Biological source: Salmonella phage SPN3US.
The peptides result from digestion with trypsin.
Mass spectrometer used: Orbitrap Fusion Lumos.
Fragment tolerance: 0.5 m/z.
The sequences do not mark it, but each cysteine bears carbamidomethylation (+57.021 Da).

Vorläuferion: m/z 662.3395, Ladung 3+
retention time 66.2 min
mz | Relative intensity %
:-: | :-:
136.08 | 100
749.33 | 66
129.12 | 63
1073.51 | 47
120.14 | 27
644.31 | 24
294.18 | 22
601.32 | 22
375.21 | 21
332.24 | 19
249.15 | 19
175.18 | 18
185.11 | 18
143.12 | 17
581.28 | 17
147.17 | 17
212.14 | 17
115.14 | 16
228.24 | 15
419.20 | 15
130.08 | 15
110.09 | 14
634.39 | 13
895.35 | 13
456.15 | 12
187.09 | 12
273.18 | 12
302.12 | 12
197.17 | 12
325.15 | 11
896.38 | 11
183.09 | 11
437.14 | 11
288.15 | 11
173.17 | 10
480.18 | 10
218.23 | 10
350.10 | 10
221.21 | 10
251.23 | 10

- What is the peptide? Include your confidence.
  #1 GDYTTFVKPNIPATGEFK	very strong

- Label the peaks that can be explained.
  120.14 imm. F
129.12 y1-H2O
136.08 imm. Y
147.17 y1
173.17 b2
212.14 y3++
294.18 y2
375.21 y7++
419.20 b4-H2O
437.14 b4
480.18 y4
581.28 y5
601.32 y11++
634.39 y6-H2O
749.33 y7
895.35 b8-NH3
1073.51 y10

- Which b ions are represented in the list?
  b2 and b4.

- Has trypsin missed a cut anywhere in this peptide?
  None present.

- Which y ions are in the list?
  y1, y2, y3, y4, y5, y7, y10 and y11.